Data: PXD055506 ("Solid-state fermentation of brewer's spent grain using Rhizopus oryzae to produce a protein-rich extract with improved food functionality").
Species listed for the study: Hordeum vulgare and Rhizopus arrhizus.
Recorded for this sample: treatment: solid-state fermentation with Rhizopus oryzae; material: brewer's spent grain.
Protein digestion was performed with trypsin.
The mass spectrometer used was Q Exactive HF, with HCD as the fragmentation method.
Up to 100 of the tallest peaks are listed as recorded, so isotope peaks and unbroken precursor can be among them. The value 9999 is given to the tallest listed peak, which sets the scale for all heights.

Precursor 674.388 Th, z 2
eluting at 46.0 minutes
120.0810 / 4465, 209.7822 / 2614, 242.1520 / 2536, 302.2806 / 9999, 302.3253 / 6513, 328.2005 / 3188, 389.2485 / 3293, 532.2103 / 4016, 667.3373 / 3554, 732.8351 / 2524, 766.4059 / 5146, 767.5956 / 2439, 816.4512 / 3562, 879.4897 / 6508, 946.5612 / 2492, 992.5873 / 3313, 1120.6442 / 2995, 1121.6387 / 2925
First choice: GAVGAILVYDITR
Reliability: 95%
PTMs: none
Molecular formula: C61H102N16O18
Calculated monoisotopic mass: 1346.7558 Da
Matched intensity: 26%
Backbone bonds with an ion: 4 of 12
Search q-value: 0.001
Measured neutral mass: 1346.761 Da
Order taken from the database: G1-I6, Y9-D10, I11-R13
Ion assignments: y3 at 389.2485, y5 at 667.3373, y6 at 766.4059, y7 at 879.4897